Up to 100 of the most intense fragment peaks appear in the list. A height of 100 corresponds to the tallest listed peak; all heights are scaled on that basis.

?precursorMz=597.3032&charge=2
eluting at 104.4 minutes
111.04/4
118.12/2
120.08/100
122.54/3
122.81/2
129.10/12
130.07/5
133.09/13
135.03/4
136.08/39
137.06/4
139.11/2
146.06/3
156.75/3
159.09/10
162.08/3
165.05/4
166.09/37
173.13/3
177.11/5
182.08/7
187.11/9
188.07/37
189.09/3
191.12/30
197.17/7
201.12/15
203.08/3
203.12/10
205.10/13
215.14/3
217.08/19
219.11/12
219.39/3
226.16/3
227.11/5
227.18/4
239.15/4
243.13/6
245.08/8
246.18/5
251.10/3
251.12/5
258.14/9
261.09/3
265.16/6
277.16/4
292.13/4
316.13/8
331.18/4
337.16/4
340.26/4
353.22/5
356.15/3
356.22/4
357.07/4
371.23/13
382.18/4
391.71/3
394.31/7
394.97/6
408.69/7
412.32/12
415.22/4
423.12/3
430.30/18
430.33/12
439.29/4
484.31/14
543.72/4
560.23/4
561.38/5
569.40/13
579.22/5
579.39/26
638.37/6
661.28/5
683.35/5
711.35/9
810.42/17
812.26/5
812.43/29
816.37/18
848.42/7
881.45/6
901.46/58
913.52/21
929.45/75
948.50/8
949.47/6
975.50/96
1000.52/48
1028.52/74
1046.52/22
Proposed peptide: FAYYRDLVF
Probability correct: 0.99
Not ruled out: none
Elemental formula: C60H80N12O14
Mass error: +0.1 ppm
Protein match: GPI alpha-1,4-mannosyltransferase I, catalytic subunit (PIGM, Q9H3S5)
Organism: Homo sapiens
Measured neutral mass: 1192.592 Da
Residues the ladder does not order: Y4-D6
Explained peaks:
120.08 imm. F
975.50 y_7
929.45 b_7
1028.52 b_8
901.46 a_7
1000.52 a_8
136.08 imm. Y
166.09 y_1
191.12 a_2
812.43 y_6
1046.52 y_8
816.37 b_6
219.11 b_2
408.69 b_6 2+
265.16 y_2
382.18 b_3

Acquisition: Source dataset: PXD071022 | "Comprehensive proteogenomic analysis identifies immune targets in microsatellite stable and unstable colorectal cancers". The sample material stems from Homo sapiens. Sample details: material: primary tumor tissue (large intestine); clinical group: colorectal adenocarcinoma; extract: HLA class I peptides (W6/32 immunoprecipitation). No protease digestion was performed before the peptides were measured. Instrument used: Orbitrap Ascend.